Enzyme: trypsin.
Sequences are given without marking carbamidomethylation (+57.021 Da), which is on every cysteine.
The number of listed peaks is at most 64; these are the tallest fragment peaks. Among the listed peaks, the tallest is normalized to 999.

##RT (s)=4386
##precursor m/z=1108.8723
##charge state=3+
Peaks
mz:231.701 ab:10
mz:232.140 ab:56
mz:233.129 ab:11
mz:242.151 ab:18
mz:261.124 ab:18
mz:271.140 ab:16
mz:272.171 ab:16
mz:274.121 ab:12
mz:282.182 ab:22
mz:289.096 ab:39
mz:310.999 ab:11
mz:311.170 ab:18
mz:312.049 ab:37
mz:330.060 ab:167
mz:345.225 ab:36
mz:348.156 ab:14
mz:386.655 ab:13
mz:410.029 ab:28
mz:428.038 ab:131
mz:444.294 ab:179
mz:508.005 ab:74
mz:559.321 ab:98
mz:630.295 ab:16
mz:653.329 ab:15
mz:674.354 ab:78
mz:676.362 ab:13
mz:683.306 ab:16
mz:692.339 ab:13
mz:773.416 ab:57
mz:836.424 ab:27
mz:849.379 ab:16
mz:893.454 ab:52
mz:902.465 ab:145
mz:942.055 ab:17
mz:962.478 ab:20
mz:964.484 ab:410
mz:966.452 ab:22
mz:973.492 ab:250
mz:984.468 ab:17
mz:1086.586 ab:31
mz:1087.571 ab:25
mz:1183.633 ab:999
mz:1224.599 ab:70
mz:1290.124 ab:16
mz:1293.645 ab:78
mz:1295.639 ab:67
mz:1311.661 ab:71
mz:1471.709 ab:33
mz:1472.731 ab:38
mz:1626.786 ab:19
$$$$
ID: AAVESAVAHGAPYSWENLCQPLAEVDDVLGR
Est. probability: 99%
Mods: only the fixed ones
Elemental formula: C145H222N40O48S
Theoretical neutral mass: 3323.5881 Da
Mass error: +2.1 ppm
Intensity explained: 75%
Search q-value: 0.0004
Measured neutral mass: 3323.595 Da
Order taken from the database: A1-V3, E4-H9, P12-Y13, S14-E16, N17-L18, C19-Q20, G30-R31
Identified fragments: 232.140 (y2), 345.225 (y3), 444.294 (y4), 559.321 (y5), 674.354 (y6), 773.416 (y7), 902.465 (y8), 973.492 (y9), 1086.586 (y10), 1183.633 (y11), 1471.709 (y13), 242.151 (b3), 836.424 (b9), 893.454 (b10), 964.484 (b11), 1224.599 (b13), 1626.786 (b16), 1293.645 (b14-18), 233.129 (int PY-28), 261.124 (int PY), 274.121 (int SW), 282.182 (int PLA), 289.096 (int CQ), 348.156 (int PYS)